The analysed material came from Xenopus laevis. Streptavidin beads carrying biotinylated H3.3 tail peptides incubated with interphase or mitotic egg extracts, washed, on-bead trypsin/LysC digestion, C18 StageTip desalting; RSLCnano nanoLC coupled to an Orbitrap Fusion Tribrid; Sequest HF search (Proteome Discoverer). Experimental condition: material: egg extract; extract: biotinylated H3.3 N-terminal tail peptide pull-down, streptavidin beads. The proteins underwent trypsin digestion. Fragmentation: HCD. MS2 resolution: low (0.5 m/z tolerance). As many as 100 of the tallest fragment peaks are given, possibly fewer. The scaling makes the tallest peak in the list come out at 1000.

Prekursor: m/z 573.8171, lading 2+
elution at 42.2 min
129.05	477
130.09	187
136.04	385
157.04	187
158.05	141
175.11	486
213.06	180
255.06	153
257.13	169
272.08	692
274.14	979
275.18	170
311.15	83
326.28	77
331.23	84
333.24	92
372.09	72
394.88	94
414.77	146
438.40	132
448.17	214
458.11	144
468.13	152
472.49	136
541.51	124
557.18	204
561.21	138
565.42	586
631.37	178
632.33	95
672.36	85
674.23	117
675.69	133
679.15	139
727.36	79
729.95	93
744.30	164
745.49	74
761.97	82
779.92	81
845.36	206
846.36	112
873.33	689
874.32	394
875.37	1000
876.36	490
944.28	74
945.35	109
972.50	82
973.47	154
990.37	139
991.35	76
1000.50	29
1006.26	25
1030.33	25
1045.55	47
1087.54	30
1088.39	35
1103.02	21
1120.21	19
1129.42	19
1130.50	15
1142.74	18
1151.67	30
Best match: RDPVYLEVR
Probability correct: 0.99
Alternative assignments: none close
Elemental formula: C51H83N15O15
Precursor error: +0.3 ppm
Explained intensity: 65%
Bond coverage: 7 of 8
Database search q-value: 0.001
Observed mass: 1145.620 Da
Fragment ions: y1 +R 175.11, y2 +V 274.14, y7 875.37, y7²⁺ 438.40, y8 +D 990.37, b2 +RD 272.08, b4 +PV 468.13, b5 +Y 631.37, b6 +L 744.30, b7 +E 873.33, b8 +V 972.50, y1-H2O 157.04, y2-NH3 257.13, y5-H2O²⁺ 331.23, y8-NH3 973.47, b2-NH3 255.06, b6-NH3 727.36, a1 129.05, a7 845.36, imm(Y) 136.04, b5 13C 632.33, b6 13C 745.49, b7 13C 874.32, y7 13C 876.36, y8 13C 991.35